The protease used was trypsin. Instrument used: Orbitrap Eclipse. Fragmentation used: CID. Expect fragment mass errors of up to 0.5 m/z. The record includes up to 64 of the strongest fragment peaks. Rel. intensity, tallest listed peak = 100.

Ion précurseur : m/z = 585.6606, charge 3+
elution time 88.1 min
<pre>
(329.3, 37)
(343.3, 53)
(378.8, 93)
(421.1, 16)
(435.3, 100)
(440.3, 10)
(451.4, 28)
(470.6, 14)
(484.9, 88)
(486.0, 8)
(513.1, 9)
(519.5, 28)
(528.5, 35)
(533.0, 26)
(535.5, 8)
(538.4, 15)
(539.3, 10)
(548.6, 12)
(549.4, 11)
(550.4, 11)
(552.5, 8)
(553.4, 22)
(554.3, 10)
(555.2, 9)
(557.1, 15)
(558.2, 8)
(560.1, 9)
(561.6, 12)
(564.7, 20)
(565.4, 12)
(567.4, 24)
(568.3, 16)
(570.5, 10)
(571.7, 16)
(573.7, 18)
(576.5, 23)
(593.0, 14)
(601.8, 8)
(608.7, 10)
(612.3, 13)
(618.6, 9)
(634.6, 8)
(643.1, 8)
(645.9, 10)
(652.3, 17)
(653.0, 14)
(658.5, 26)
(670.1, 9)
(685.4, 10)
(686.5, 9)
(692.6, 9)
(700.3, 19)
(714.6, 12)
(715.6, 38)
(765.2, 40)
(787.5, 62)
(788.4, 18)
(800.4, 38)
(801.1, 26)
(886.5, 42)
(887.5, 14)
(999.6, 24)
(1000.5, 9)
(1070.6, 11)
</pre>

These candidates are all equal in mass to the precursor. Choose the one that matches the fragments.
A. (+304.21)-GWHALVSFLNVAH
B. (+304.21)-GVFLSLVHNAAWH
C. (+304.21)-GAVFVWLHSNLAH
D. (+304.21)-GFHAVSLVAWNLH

Candidate A, (+304.21)-GWHALVSFLNVAH. Matched b and y ions stand at 20 for A, 2 for B, 4 for C and 7 for D.

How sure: 99%
Peak assignments: {"y4": 440.3, "y5": 553.4, "y6": 700.3, "y7": 787.5, "y8": 886.5, "y9": 999.6, "y10": 1070.6, "b3": 685.4, "b3^2": 343.3, "b4^2": 378.8, "b5^2": 435.3, "b6^2": 484.9, "b7^2": 528.5, "b9^2": 658.5, "b10^2": 715.6, "b11^2": 765.2, "b12^2": 800.4, "b7-H2O^2": 519.5, "b8-H2O^2": 593.0, "y5+i": 554.3, "y7+i": 788.4, "y8+i": 887.5, "y9+i": 1000.5}